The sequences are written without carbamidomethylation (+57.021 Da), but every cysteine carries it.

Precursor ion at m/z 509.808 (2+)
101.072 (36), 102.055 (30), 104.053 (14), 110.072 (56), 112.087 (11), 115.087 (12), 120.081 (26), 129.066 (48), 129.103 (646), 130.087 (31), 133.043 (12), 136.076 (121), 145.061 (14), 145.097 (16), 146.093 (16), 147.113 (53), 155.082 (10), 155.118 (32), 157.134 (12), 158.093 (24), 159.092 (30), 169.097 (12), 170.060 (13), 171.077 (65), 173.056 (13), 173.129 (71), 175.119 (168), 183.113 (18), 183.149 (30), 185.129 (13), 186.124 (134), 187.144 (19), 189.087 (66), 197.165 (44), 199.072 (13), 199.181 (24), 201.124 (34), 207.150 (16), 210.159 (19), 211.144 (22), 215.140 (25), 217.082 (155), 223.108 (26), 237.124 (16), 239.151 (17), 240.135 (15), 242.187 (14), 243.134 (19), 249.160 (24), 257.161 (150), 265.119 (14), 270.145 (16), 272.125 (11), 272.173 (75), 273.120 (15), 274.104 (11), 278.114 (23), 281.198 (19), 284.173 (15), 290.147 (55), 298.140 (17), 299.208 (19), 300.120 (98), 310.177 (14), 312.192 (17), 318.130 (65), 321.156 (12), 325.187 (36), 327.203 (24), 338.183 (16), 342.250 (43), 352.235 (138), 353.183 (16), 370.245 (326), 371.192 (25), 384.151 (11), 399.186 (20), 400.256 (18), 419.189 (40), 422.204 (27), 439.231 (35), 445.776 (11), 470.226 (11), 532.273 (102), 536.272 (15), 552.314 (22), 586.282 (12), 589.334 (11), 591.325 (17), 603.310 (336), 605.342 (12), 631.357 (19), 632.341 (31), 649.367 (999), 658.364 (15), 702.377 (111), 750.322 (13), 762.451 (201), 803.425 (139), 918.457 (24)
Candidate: KGALPITYR
Assignment confidence: 0.99
Modified residues: none
Intensity explained: 48%
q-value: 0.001
Source protein: glutamate carboxypeptidase II (LOC116287417, A0A6P8HBS9)
Marked peaks: 101.072 int GA-CO, 112.087 R-NH3 immonium, 129.066 int GA, 136.076 Y immonium, 157.134 int AL-CO, 158.093 y1-NH3, 169.097 b2-NH3, 175.119 y1, 183.149 int LP-CO, 185.129 int AL, 186.124 b2, 187.144 int IT-CO, 211.144 int LP, 215.140 int IT, 237.124 int TY-CO, 239.151 b3-H2O, 240.135 b3-NH3, 257.161 b3, 265.119 int TY, 312.192 int PIT, 321.156 y2-NH3, 325.187 y5^2+, 338.183 y2, 342.250 a4, 352.235 b4-H2O, 370.245 b4, 422.204 y3-NH3, 439.231 y3, 552.314 y4, 631.357 y5-H2O, 632.341 y5-NH3, 649.367 y5, 762.451 y6

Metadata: Material from Actinia fragacea was analysed. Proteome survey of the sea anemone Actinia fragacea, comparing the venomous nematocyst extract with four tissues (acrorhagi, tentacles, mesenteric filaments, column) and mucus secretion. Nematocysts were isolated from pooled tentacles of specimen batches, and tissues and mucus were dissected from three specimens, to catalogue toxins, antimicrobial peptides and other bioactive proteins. Experimental condition: extract: SDT buffer protein extract, trypsin digest. Proteins were subjected to digestion with trypsin. These are HCD spectra acquired on Q Exactive HF.